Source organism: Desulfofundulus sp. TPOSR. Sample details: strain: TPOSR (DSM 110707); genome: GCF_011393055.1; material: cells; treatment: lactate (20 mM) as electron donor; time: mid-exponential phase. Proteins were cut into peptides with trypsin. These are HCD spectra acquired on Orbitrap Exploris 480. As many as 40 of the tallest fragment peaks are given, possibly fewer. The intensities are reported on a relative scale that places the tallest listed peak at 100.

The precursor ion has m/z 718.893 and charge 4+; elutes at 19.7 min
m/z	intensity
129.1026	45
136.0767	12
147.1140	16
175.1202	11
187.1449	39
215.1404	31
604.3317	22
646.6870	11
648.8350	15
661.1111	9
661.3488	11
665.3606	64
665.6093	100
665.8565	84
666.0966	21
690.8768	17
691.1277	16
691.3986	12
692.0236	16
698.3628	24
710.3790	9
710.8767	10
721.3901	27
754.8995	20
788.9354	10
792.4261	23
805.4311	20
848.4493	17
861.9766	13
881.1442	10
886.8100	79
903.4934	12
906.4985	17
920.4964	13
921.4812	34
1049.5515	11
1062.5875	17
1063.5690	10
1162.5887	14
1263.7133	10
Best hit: ITPAGLRESHPHDVVITKEAPNYSLK (confidence 90%)
PTMs: none | Elemental formula: C128H206N36O39 | From protein: Inosine-5'-monophosphate dehydrogenase (guaB, A0A1M6CIL3) | Position in protein: 461-486
Peak assignments:
y1-H2O 129.1026
immonium Y 136.0767
y1 147.1140
a2 187.1449
b2 215.1404
y16+++ 604.3317
b12++ 648.8350
y24++++ 665.3606
y24++++ M+1 665.6093
y24++++ M+2 665.8565
y6 721.3901
y14++ 788.9354
y7 792.4261
b15++ 805.4311
y15-H2O++ 848.4493
b16++ 861.9766
y24+++ 886.8100
b17-H2O++ 903.4934
y25+++ 920.4964
y8 921.4812
y9 1049.5515
b10 1062.5875
y11 1263.7133